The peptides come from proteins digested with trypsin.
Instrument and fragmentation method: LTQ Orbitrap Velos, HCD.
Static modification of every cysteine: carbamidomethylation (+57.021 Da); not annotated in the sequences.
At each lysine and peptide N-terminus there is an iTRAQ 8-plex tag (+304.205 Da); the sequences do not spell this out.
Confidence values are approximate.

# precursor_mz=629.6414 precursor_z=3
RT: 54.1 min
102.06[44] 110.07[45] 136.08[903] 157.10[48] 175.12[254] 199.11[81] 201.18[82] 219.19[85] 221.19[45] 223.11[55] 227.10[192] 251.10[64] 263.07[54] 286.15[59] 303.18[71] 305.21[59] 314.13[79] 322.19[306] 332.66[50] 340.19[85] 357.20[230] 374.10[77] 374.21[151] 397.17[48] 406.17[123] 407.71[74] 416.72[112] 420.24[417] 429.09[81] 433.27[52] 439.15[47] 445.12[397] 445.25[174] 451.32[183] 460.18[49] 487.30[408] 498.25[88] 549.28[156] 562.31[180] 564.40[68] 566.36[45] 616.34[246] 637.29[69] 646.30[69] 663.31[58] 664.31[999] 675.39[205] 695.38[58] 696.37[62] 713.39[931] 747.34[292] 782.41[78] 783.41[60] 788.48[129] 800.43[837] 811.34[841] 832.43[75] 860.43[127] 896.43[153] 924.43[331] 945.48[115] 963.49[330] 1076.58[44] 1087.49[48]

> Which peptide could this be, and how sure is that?
- DEDM[Oxidation]LYSPELAQR [99%]

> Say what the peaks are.
y1 = 175.12, y2 = 303.18, y3 = 374.21, y4 = 487.30, y5 = 616.34, y6 = 713.39, y6++ = 357.20, y7 = 800.43, y8 = 963.49, y9 = 1076.58, b1 = 420.24, b2 = 549.28, b3 = 664.31, b4 = 811.34, b5 = 924.43, b6 = 1087.49, y2-NH3 = 286.15, y6-H2O = 695.38, y6-NH3 = 696.37, y7-H2O = 782.41, y7-NH3 = 783.41, y8-H2O = 945.48, b3-H2O = 646.30, b4-CH4SO = 747.34, b5-CH4SO = 860.43, a5 = 896.43, internal PE-CO = 199.11, internal YS-CO = 223.11, internal PE = 227.10, internal YS = 251.10, internal DM[Oxidation] = 263.07, internal SPE = 314.13, internal PEL = 340.19, E immonium = 102.06, Y immonium = 136.08, tag ion = 305.21